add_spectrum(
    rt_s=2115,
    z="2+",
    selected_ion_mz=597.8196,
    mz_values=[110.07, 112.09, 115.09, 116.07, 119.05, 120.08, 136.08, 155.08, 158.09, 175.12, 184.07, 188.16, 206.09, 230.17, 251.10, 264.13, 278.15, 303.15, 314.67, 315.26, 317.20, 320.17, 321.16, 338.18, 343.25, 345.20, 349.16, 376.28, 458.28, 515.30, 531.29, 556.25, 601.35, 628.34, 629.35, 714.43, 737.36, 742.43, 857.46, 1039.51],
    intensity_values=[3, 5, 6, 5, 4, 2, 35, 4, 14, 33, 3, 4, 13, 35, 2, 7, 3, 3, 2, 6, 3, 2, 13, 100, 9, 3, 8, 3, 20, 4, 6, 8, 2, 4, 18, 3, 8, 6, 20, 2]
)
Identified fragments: {"175.12": "y1 +R", "338.18": "y2 +Y", "737.36": "y6", "343.25": "b1 +[+229.1629]-I", "458.28": "b2 +D", "515.30": "b3 +G", "629.35": "b4 +N", "742.43": "b5 +L", "857.46": "b6 +D", "158.09": "y1-NH3", "320.17": "y2-H2O", "321.16": "y2-NH3", "315.26": "a1", "601.35": "a4", "714.43": "a5", "112.09": "immonium R-NH3", "136.08": "immonium Y", "230.17": "intact tag"}
Proposed peptide: [+229.1629]-IDGNLDYR
Match confidence: near certain, 99%
Also possible: none in contention
Modified residues: a TMT 6/10/11-plex tag on the N-terminus
Molecular formula: C49[13C]4H84N13[15N]O17
Monoisotopic mass: 1193.6243 Da
Precursor mass error: +0.3 ppm
Cleavages seen: 7 of 7
Taxon: Mus musculus

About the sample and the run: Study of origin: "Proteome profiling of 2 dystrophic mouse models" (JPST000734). The sample was sourced from Mus musculus. Sample details: strain: C57BL/6 background; material: tibialis anterior muscle; health: mixed: healthy and Duchenne muscular dystrophy models; time: 80 weeks of age; multiplexed genotypes: wild type, mdx, mdx52 (3 mice each); fraction: IEF fraction 21. The digestion used trypsin. Spectra were acquired by HCD fragmentation; the instrument was Q Exactive.